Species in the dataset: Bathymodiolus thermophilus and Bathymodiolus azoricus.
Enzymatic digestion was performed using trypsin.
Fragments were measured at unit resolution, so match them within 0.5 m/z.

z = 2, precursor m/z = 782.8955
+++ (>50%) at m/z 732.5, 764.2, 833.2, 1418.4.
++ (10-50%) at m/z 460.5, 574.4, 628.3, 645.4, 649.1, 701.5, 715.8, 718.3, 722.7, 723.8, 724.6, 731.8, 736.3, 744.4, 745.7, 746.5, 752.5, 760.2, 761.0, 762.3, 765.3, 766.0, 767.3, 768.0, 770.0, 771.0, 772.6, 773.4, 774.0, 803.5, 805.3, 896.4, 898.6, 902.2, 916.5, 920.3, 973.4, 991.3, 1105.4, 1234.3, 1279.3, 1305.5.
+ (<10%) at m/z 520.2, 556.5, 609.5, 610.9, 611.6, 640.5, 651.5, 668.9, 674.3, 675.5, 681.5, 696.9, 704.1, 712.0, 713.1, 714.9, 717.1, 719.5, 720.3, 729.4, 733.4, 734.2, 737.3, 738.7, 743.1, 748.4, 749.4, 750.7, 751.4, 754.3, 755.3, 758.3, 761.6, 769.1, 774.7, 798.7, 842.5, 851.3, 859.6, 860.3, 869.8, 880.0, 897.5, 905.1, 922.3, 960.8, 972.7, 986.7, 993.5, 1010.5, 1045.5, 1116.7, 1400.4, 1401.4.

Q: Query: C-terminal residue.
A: The residue is lysine (K).

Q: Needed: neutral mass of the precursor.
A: Applying (m/z − 1.00728) × 2 yields 1563.776 Da.

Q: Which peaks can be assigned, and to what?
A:
  574.4 y5
  645.4 y6
  732.5 y7
  803.5 y8
  916.5 y9
  1045.5 y10
  640.5 y12^2
  520.2 b5
  649.1 b6
  762.3 b7
  833.2 b8
  920.3 b9
  991.3 b10
  1105.4 b11
  1234.3 b12
  1305.5 b13
  1418.4 b14
  628.3 y6-NH3
  744.4 b7-H2O
  973.4 b10-H2O
  774.0 prec-H2O^2
  733.4 y7 isotope

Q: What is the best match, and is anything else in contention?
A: DAVYAEIASANEALK 99%